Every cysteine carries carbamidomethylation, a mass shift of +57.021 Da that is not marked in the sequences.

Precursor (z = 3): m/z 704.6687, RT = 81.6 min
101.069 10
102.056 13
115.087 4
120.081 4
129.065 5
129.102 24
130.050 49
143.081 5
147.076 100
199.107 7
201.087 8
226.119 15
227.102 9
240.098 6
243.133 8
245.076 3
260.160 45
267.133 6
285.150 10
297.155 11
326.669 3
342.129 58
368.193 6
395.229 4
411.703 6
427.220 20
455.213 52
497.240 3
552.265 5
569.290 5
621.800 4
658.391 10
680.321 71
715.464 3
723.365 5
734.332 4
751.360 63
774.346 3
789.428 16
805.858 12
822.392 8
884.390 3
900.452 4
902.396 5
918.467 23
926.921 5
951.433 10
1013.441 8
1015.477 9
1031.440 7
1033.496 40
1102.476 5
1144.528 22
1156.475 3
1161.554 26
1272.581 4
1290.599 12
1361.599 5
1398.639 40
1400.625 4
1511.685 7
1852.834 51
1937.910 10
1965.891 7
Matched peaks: 147.076 is y1, 260.160 is y2, 658.391 is y5, 789.428 is y6, 918.467 is y7, 1033.496 is y8, 1161.554 is y9, 1290.599 is y10, 227.102 is b2, 342.129 is b3, 455.213 is b4, 552.265 is b5, 680.321 is b6, 751.360 is b7, 822.392 is b8, 951.433 is b9, 805.858 is b14++, 1852.834 is b16, 926.921 is b16++, 129.065 is y1-H2O, 130.050 is y1-NH3, 243.133 is y2-NH3, 900.452 is y7-H2O, 1015.477 is y8-H2O, 1144.528 is y9-NH3, 1272.581 is y10-H2O, 734.332 is b7-NH3, 199.107 is a2, 427.220 is a4, 723.365 is a7, 115.087 is int. AA-CO, 143.081 is int. AA, 201.087 is int. AE, 226.119 is int. PQ, 245.076 is int. ED, 297.155 is int. PQA, 368.193 is int. PQAA, 101.069 is Imm-Q, 102.056 is Imm-E
Candidate: PEDLPQAAEQDEMRLELQ
Confidence in the match: 0.99
Formula: C88H142N24O34S | Monoisotopic mass: 2110.9841 Da | Matched intensity: 82% | Bond coverage: 15 of 17 | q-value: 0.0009 | Taxon: Mus musculus | Residues whose order the peaks leave open: P1-E2, L15-E16

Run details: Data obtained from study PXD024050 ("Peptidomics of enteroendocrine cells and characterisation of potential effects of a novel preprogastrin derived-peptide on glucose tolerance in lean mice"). The biological source of the sample is Mus musculus. Peptidomics of mouse enteroendocrine cells (FACS-purified NeuroD1/YFP-positive cells), gastrointestinal tissue and primary intestinal culture supernatants to identify novel gut-derived peptides. Designs include regional comparison along the gut, basal versus forskolin/IBMX/glucose-stimulated secretion, and lean versus high fat diet-fed mice. Selected candidate peptides were then tested in vivo for effects on glucose tolerance. No protease was added before measurement. Analysis was carried out on Q Exactive.